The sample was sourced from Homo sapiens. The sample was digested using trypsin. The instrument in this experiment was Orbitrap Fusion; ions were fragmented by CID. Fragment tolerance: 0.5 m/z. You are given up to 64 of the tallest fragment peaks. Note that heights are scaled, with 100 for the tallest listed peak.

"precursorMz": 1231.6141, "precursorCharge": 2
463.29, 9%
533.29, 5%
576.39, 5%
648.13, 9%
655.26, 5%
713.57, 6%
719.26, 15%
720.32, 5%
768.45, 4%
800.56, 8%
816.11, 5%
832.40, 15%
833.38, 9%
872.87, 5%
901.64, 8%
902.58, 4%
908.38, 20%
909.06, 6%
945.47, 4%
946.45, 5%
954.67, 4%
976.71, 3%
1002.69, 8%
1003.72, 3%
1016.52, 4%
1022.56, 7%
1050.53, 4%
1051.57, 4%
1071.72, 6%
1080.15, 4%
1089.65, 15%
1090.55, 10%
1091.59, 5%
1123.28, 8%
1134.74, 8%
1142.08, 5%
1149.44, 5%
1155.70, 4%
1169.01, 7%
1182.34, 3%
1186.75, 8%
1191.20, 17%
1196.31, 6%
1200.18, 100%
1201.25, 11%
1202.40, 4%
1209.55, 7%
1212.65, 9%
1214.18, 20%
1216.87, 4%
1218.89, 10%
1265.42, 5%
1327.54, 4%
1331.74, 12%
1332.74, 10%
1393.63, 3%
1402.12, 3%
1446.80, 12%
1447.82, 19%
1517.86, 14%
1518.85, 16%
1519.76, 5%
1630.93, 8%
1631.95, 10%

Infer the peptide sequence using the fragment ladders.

The precursor sits at m/z 1231.6141 with charge 2+, so the neutral mass is 2461.214 Da.

For the y series, read from the C-terminus and start from water plus a proton (19.018):
y2 463.29: +444.27 = perhaps K(+229.16) + S (order unknown)
y3 576.39: +113.10 = L/I
y4 713.57: +137.18 = H
y5 800.56: +86.99 = S
y6 901.64: +101.08 = T
y7 1002.69: +101.05 = T
y8 1089.65: +86.96 = S
y9 1218.89: +129.24 = E
y10 1331.74: +112.85 = L/I
y11 1446.80: +115.06 = D
y12 1517.86: +71.06 = A
y13 1630.93: +113.07 = L/I
Step from the last y ion to MH+: 831.29 = residues not identified by this step

b ions read from the N-terminal end; the starting point is a proton (1.007):
b? 533.29: +532.28 = residues not identified by this step
b? 648.13: +114.84 = D
b? 719.26: +71.13 = A
b? 832.40: +113.14 = L/I
b? 945.47: +113.07 = L/I
b? 1016.52: +71.05 = A

Together the steps give <532.28>DALLADLESTTSHL<444.27>, with each open stretch written as its mass. L = Leu or Ile.

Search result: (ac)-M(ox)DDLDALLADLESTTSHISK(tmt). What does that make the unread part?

Gap 532.28 -> (ac)-M(ox)DDL (532.184)
Gap 444.27 -> SK(tmt) (444.290)
Whole peptide: calculated 2461.210 Da, measured 2461.214.

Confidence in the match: confident
Matched peaks:
| m/z | ion |
|---|---|
| 463.29 | y2 |
| 533.29 | b4 |
| 576.39 | y3 |
| 648.13 | b5 |
| 713.57 | y4 |
| 719.26 | b6 |
| 720.32 | b6 M+1 |
| 800.56 | y5 |
| 816.11 | y13 2+ |
| 832.40 | b7 |
| 833.38 | b7 M+1 |
| 901.64 | y6 |
| 902.58 | y6 M+1 |
| 908.38 | y15 2+ |
| 945.47 | b8 |
| 1002.69 | y7 |
| 1003.72 | y7 M+1 |
| 1016.52 | b9 |
| 1071.72 | y8-H2O |
| 1089.65 | y8 |
| 1090.55 | y8 M+1 |
| 1218.89 | y9 |
| 1331.74 | y10 |
| 1332.74 | y10 M+1 |
| 1446.80 | y11 |
| 1517.86 | y12 |
| 1518.85 | y12 M+1 |
| 1630.93 | y13 |